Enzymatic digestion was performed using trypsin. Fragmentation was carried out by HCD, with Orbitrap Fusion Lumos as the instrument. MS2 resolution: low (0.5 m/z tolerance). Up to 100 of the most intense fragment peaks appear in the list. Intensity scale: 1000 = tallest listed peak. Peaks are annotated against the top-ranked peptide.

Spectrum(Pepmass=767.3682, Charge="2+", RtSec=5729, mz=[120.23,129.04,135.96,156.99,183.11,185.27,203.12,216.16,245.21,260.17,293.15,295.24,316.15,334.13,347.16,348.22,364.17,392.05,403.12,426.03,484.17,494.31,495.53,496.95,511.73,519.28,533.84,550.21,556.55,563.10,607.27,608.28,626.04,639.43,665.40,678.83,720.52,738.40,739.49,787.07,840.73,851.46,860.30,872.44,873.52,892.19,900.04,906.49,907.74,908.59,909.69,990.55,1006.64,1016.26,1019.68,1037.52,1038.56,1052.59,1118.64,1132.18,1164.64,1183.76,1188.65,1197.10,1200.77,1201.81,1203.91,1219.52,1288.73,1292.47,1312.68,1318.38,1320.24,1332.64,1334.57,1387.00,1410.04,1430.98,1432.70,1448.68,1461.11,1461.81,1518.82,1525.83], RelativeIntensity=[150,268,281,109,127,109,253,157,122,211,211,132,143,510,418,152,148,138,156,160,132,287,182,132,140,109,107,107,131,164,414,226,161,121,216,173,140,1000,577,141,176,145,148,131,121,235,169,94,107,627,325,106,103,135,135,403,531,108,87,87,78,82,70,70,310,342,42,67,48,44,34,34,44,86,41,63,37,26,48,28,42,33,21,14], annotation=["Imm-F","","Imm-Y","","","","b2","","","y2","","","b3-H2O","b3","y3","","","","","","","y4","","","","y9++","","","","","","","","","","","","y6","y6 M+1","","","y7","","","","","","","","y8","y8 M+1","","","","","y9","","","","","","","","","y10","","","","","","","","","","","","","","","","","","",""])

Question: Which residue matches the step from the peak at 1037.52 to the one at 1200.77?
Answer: Difference 163.25, in line with tyrosine (Y) (residue mass 163.06).

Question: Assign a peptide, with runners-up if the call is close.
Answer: SDMYEGLPFFSKL
Confidence in the match: near certain, 99%

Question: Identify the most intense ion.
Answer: m/z 738.40 = y6; the last 6 residues (PFFSKL), charge 1+.